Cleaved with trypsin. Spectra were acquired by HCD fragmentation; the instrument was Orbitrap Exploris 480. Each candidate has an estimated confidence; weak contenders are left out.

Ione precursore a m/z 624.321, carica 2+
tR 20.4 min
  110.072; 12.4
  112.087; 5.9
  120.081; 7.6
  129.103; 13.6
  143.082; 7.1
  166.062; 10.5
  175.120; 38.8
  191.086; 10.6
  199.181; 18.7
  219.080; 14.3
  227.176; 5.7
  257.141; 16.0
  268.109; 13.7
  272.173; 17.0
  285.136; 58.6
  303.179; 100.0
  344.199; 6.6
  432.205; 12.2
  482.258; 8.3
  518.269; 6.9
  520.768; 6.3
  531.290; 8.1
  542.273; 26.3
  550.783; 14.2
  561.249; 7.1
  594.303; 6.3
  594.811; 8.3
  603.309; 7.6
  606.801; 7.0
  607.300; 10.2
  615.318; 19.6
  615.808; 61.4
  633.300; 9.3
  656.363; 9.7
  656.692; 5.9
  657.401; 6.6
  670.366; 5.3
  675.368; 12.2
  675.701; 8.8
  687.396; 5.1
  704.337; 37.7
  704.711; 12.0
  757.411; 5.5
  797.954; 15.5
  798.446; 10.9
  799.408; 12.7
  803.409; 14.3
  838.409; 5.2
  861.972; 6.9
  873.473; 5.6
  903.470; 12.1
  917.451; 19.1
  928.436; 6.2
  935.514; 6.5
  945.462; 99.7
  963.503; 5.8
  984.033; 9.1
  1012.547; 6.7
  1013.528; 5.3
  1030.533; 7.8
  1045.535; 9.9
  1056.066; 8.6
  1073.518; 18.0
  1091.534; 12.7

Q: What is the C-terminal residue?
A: R = arginine.

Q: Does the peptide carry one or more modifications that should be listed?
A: None to report.

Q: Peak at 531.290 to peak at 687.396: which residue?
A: For a gap of 156.106, the match is arginine (R), with residue mass 156.101.

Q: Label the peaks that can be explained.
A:
175.120  y1 +R
303.179  y3 +GA
531.290  y5 +LD
687.396  y6 +R
344.199  y6²⁺
963.503  y8 +FE
482.258  y8²⁺
550.783  y9²⁺ +H
285.136  b2 +FH
432.205  b3 +F
561.249  b4 +E
945.462  b7 +RLD
1073.518  b9 +GA
670.366  y6-NH3
799.408  y7-NH3
542.273  y9-NH3²⁺
928.436  b7-NH3
257.141  a2
615.318  precursor-H2O²⁺
615.808  precursor-NH3²⁺
110.072  Imm-H
112.087  Imm-R-NH3
120.081  Imm-F

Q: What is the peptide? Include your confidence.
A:
* FHFERLDGAR - high, 99%